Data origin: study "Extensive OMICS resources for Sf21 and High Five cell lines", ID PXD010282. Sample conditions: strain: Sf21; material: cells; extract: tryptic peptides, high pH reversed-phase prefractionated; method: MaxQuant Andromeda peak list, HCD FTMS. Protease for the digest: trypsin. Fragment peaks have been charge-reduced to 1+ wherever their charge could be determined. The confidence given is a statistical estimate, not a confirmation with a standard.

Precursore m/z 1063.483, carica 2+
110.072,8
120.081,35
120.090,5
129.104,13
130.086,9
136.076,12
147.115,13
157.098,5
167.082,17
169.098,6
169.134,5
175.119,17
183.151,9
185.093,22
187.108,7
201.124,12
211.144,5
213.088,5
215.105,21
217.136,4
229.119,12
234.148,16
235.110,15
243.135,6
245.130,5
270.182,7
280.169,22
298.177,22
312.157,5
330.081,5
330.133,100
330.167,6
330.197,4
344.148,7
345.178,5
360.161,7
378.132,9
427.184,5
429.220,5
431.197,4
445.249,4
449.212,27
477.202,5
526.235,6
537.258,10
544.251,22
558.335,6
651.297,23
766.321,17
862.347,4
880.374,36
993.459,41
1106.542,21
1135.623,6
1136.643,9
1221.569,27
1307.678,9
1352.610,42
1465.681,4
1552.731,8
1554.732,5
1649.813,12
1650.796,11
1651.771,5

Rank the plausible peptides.
VDDFPSIMDILNDNSSESK
Confidence in the match: 99%

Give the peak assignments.
147.115 y1 | 234.148 y2 | 537.258 y5 | 651.297 y6 | 766.321 y7 | 880.374 y8 | 993.459 y9 | 1106.542 y10 | 1221.569 y11 | 1352.610 y12 | 1465.681 y13 | 1552.731 y14 | 215.105 b2 | 330.133 b3 | 477.202 b4 | 129.104 y1-H2O | 130.086 y1-NH3 | 345.178 y3-H2O | 187.108 a2 | 449.212 a4 | 157.098 internal-PS-CO | 167.082 internal-PS-H2O | 185.093 internal-PS | 201.124 internal-SI | 217.136 internal-FP-CO | 229.119 internal-DI | 245.130 internal-FP | 280.169 internal-PSI-H2O | 298.177 internal-PSI | 360.161 internal-DFP | 378.132 internal-DDF | 429.220 internal-PSIM | 445.249 internal-FPSI | 544.251 internal-PSIMD | 120.081 immonium F

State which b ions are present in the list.
b2, b3 and b4.

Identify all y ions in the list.
y1, y2, y5, y6, y7, y8, y9, y10, y11, y12, y13 and y14.

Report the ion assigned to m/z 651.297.
Ion y6 is the peak at m/z 651.297: the last 6 residues (NSSESK), charge 1+.